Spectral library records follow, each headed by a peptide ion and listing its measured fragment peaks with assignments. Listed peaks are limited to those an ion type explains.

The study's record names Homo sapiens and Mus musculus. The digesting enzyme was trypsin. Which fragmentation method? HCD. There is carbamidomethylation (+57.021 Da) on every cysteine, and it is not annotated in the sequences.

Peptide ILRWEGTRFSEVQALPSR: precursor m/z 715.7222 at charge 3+
120.080; 35% (immonium F)
159.091; 19% (immonium W)
175.119; 70% (y1+)
199.180; 22% (a2+)
342.175; 33% (y3-NH3+)
359.201; 34% (y3+)
506.788; 29% (b8++)
671.386; 43% (y6+)
688.363; 56% (b11++)
698.390; 34% (b5+)
709.718; 59% (precursor-H2O+++)
710.046; 96% (precursor-NH3+++)
724.380; 74% (y13++)
770.451; 33% (y7+)
788.900; 32% (y14++)
837.430; 34% (b14++)
881.944; 100% (y15++)
882.456; 51% (y8-NH3+)
893.976; 95% (b15++)
951.488; 78% (y16-NH3++)
986.040; 36% (b17++)
986.514; 49% (y9+)
995.524; 34% (b8-NH3+)
1008.021; 25% (y17-NH3++)
1133.576; 23% (y10+)
Assignment confidence: 0.99